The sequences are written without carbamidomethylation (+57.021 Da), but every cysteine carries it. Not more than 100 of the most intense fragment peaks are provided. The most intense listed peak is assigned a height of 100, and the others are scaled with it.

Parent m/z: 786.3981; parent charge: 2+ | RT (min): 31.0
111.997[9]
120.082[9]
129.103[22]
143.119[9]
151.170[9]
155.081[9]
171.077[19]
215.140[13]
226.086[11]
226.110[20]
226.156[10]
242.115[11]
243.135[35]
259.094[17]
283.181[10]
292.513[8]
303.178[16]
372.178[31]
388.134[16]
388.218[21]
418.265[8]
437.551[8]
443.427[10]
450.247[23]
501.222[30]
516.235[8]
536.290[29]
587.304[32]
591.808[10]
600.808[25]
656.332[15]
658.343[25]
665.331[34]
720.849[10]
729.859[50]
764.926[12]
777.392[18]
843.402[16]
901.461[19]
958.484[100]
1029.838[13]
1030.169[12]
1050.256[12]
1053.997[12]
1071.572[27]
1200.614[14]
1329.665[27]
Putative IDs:
1) IEEELGDKAHFAGR (99%)
Modifications: none; Molecular formula: C68H106N20O23; Share of listed intensity explained: 69%; Backbone bonds with an ion: 10 of 13; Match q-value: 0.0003; Protein match: Beta-enolase (ENO3, A0ABM5EJR9); Organism: Pogona vitticeps; Precursor neutral mass: 1570.782 Da; Order not shown by the fragments: D7-K8, A12-R14
Peak assignments: y3 303.178, y4 450.247, y5 587.304, y6 658.343, y8 901.461, y9 958.484, y10 1071.572, y10^2 536.290, y11 1200.614, y11^2 600.808, y12 1329.665, y12^2 665.331, y13^2 729.859, b2 243.135, b3 372.178, b4 501.222, y11-H2O^2 591.808, y12-H2O^2 656.332, y13-H2O^2 720.849, a2 215.140, precursor-H2O^2 777.392, int EE 259.094, int EEE 388.134, imm(F) 120.082

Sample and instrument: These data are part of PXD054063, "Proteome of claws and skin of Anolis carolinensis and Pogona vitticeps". Organisms in this study: Anolis carolinensis and Pogona vitticeps. Proteolysis was carried out with trypsin. Recorded with HCD fragmentation (instrument: Orbitrap Exploris 480).